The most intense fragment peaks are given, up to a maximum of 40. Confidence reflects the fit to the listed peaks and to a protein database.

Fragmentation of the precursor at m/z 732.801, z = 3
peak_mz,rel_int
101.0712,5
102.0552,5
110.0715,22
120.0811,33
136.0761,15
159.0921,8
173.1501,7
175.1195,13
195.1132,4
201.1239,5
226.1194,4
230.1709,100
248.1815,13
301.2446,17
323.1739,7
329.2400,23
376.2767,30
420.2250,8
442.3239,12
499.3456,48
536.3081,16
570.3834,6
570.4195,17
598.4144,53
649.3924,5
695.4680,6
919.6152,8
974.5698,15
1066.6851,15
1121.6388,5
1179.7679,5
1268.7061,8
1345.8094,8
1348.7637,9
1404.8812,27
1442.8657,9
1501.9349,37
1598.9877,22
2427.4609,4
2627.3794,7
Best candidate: (+229.16)-VLGVPPPQIFWK(+229.16)K(+229.16) (confidence 0.99)
Calculated mass: 2195.3803 Da
Cleavages seen: 10 of 12
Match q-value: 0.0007
Protein: Palladin (PALLD, Q8WX93)
Species: Homo sapiens
Residues whose order the peaks leave open: P7-Q8, W11-K12
Peak labels: 376.2767 = y1, 919.6152 = y3, 1066.6851 = y4, 1179.7679 = y5, 1404.8812 = y7, 1501.9349 = y8, 1598.9877 = y9, 329.2400 = b1, 442.3239 = b2, 499.3456 = b3, 598.4144 = b4, 695.4680 = b5, 301.2446 = a1, 570.4195 = a4, 195.1132 = PP internal, 226.1194 = PQ internal, 323.1739 = PPQ internal, 420.2250 = PPPQ internal, 101.0712 = imm(Q), 120.0811 = imm(F), 159.0921 = imm(W), 230.1709 = cleaved tag

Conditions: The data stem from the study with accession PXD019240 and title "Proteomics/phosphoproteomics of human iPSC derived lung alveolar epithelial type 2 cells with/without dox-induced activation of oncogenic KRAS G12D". The sample material stems from Homo sapiens. Conditions of this sample: strain: iPSC line with NKX2-1 GFP and SFTPC tdTomato reporters; material: iPSC-derived alveolar epithelial type 2 cells; genotype: doxycycline-inducible KRAS G12D in AAVS1; extract: whole proteome; tmt mix: doxycycline vs vehicle. Digested with trypsin. Instrument | Q Exactive HF-X. Fragment peaks have been charge-reduced to 1+ wherever their charge could be determined.